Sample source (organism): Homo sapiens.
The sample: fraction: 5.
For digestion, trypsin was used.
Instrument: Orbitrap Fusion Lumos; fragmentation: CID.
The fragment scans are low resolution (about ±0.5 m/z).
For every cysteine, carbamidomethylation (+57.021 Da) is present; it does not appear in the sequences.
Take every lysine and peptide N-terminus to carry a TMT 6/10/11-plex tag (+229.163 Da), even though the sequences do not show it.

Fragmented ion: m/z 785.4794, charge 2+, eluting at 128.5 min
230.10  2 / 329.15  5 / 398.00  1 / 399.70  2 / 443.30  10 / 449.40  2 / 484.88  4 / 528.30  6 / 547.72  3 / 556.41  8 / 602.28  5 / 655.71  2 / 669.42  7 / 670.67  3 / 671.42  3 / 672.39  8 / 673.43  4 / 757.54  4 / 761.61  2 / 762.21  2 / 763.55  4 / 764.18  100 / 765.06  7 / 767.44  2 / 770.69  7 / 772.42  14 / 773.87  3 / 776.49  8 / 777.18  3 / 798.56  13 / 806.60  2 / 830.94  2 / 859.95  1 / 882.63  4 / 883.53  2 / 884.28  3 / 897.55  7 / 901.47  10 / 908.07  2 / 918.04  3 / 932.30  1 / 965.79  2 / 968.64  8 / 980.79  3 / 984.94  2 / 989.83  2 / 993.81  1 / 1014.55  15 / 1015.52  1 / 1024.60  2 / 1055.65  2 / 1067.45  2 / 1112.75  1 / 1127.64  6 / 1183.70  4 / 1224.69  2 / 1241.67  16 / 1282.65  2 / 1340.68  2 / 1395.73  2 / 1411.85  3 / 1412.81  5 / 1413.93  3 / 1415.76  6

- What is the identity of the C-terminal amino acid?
  Arginine [R].

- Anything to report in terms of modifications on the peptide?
  Negative.

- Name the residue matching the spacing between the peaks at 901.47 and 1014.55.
  Between the peaks lies a gap of 113.08, matching leucine or isoleucine (L/I), for which the residue mass is 113.08.

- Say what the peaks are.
  b1 329.15
b2 443.30
a3 528.30
b3 556.41
y6 602.28
b4 669.42
y8 772.42
precursor-H2O^2+ 776.49
b5 798.56
b6 897.55
y9 901.47
b7 968.64
y10 1014.55
y10 iso1 1015.52
b8 1055.65
y11 1127.64
b10 1183.70
y12 1241.67
b12 1395.73

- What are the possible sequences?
  VNILEVASGAVLR, near certain

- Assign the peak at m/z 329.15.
  m/z 329.15: b1, the first residue (V), charge 1+.

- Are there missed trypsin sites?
  Count: 0.